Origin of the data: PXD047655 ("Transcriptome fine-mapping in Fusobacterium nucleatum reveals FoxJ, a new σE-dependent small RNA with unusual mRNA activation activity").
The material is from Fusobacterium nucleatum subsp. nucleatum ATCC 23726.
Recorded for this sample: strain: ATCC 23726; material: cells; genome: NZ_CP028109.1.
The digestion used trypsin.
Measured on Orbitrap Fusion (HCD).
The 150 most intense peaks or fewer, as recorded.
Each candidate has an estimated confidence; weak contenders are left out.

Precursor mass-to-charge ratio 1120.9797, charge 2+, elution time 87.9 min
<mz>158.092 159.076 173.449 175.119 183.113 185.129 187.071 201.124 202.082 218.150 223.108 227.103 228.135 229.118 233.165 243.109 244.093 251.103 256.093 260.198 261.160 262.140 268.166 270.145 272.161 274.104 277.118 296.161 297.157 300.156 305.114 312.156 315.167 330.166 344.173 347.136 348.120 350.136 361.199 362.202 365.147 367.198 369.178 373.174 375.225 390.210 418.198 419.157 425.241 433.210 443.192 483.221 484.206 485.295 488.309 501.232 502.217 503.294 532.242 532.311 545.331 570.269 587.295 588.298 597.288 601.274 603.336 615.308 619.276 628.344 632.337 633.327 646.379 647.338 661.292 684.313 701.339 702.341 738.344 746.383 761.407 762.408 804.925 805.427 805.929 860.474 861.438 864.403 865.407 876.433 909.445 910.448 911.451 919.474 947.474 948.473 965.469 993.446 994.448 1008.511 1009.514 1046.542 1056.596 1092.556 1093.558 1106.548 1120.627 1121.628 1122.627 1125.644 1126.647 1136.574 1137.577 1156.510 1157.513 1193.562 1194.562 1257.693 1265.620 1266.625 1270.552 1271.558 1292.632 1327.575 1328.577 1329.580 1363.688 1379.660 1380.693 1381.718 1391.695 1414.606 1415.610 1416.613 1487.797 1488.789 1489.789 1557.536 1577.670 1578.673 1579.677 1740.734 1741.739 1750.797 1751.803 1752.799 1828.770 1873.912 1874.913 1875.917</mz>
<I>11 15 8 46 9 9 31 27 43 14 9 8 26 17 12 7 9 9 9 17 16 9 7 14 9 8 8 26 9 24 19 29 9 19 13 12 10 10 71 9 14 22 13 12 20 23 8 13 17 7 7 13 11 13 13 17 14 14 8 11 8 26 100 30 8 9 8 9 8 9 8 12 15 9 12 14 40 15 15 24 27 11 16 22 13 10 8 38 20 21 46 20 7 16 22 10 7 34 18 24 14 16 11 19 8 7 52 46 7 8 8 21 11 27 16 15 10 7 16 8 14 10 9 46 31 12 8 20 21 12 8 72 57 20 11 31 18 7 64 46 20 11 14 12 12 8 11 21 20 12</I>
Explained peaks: 158.092 y1-NH3+, 159.076 a2+, 175.119 y1+, 187.071 b2+, 272.161 a3+, 297.157 int LNS-H2O, 300.156 b3+, 315.167 int LNS, 344.173 y2-NH3+, 347.136 int NSY-H2O, 361.199 y2+, 362.202 y2+ M+1, 365.147 int NSY, 483.221 b5-H2O+, 484.206 b5-NH3+, 501.232 b5+, 570.269 y4-NH3+, 587.295 y4+, 588.298 y4+ M+1, 684.313 y5-NH3+, 701.339 y5+, 702.341 y5+ M+1, 864.403 y6+, 865.407 y6+ M+1, 993.446 y7+, 994.448 y7+ M+1, 1156.510 y8+, 1157.513 y8+ M+1, 1270.552 y9+, 1271.558 y9+ M+1, 1327.575 y10+, 1328.577 y10+ M+1, 1329.580 y10+ M+2, 1414.606 y11+, 1415.610 y11+ M+1, 1416.613 y11+ M+2, 1577.670 y12+, 1578.673 y12+ M+1, 1579.677 y12+ M+2, 1740.734 y13+, 1741.739 y13+ M+1
ID: DALNSYYSGNYEYNPEWR
Estimated probability: 0.99
Lower-ranked matches: none found
Modified residues: none
Elemental formula: C101H133N25O34
Monoisotopic mass: 2239.9447 Da
Precursor mass error: +0.1 ppm
Bond coverage: 14 of 17
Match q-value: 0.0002
Protein: Peptidase, U32 family (yegQ, D5RCV1)
Position in protein: 270-287